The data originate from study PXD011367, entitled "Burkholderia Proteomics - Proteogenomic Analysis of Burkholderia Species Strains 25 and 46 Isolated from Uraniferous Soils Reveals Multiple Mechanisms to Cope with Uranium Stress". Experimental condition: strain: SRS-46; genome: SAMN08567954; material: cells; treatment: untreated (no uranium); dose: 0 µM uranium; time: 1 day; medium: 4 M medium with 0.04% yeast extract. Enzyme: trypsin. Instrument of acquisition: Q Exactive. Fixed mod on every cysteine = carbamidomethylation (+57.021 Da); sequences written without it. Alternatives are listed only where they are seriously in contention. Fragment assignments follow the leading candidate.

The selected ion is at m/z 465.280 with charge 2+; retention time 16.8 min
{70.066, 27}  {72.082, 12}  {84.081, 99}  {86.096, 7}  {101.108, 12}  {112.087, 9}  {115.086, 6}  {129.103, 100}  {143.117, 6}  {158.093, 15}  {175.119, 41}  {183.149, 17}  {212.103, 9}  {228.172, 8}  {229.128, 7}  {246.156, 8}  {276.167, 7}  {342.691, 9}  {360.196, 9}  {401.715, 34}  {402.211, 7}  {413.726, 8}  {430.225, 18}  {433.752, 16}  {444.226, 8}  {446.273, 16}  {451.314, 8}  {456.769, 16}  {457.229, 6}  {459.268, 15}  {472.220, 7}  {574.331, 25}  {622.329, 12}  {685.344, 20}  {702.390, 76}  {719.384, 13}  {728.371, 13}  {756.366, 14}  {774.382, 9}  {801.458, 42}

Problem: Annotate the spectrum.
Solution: 175.119 (y1 +R); 246.156 (y2 +A); 446.273 (y4 +SL); 574.331 (y5 +Q); 702.390 (y6 +Q); 801.458 (y7 +V); 228.172 (b2 +KV); 158.093 (y1-NH3); 229.128 (y2-NH3); 342.691 (y6-H2O++); 101.108 (a1); 456.769 (parent-NH3++); 72.082 (imm(V)); 84.081 (imm(K-NH3)); 86.096 (imm(L/I)); 112.087 (imm(R-NH3))

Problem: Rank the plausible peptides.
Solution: KVQQSLAR (0.99)

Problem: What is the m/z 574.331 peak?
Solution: m/z 574.331 is assigned as y5, that is, the last 5 residues (QSLAR), charge 1+.